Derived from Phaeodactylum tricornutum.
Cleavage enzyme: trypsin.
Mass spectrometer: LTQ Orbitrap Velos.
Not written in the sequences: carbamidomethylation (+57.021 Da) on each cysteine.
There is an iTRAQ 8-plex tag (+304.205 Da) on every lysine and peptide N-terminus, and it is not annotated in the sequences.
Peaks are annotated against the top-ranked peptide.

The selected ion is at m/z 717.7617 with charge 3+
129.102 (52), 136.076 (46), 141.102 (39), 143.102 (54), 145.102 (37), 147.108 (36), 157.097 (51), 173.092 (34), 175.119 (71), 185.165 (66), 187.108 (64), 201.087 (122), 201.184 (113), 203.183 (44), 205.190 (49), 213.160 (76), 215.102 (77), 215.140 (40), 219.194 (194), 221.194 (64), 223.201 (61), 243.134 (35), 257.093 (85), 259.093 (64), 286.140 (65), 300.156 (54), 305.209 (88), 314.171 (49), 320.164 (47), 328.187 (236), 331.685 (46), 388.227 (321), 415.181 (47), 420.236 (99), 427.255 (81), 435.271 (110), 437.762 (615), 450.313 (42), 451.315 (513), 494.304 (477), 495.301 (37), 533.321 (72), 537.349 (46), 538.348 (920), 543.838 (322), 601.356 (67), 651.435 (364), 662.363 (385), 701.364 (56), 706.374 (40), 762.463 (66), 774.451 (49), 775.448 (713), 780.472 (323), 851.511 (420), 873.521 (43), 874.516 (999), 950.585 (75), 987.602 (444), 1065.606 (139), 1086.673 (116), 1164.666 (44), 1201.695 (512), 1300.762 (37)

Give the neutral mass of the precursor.
2150.263 Da, found by subtracting 1.00728 from the m/z and multiplying the difference by 3.

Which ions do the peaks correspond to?
451.32: y1
538.35: y2
651.44: y3
780.47: y4
851.51: y5
950.59: y6
1065.61: y7
1164.67: y8
420.24: b1
533.32: b2
662.36: b3
775.45: b4
874.52: b5
987.60: b6
1086.67: b7
1201.70: b8
1300.76: b9
762.46: y4-18
173.09: int AE-28
185.17: int IV-28
187.11: int VD-28
201.09: int AE
213.16: int IV
215.10: int VD
215.14: int IE-28
243.13: int IE
286.14: int DVA
300.16: int VAE
314.17: int VDV
328.19: int LVD
415.18: int DVAE
427.26: int VLVD
305.21: tag ion

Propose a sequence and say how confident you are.
DIEIVLVDVAELSK
Posterior probability: 99%

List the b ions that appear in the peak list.
b1, b2, b3, b4, b5, b6, b7, b8 and b9.

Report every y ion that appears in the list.
y1, y2, y3, y4, y5, y6, y7 and y8.

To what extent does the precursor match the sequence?
Theoretical m/z = 717.7626, thus error = -1.2 ppm.